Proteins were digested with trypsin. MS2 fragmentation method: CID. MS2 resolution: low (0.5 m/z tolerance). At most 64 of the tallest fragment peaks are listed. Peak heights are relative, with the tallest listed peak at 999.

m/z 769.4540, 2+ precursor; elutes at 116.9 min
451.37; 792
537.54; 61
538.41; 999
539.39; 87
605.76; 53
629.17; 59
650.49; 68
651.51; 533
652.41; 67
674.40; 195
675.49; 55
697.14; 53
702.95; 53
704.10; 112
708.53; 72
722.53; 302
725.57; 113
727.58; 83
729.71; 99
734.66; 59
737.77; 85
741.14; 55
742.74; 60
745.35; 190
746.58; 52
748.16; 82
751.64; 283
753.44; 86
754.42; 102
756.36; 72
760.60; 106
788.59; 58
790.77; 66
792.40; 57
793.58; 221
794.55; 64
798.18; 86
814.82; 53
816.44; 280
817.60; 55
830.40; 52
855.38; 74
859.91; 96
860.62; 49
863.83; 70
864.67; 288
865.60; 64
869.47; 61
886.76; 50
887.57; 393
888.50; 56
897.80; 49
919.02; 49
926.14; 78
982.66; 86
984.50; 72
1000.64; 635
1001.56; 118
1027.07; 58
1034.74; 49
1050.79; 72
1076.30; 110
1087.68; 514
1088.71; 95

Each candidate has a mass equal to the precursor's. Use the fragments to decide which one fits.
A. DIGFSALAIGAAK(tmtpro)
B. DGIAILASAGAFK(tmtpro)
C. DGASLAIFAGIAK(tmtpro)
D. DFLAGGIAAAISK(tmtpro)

D (DFLAGGIAAAISK(tmtpro)). Matching b and y ions: 5 for A, 4 for B, 2 for C and 13 for D.

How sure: very high, 99%
Fragment ions: y1 451.37, y2 538.41, y2 iso1 539.39, y3 651.51, y3 iso1 652.41, b7 674.40, b7 iso1 675.49, y4 722.53, b8 745.35, precursor-H2O^2 760.60, y5 793.58, y5 iso1 794.55, b9 816.44, b9 iso1 817.60, y6 864.67, y6 iso1 865.60, b10-H2O 869.47, b10 887.57, b10 iso1 888.50, b11-H2O 982.66, b11 1000.64, b11 iso1 1001.56, y8 1034.74, b12 1087.68, b12 iso1 1088.71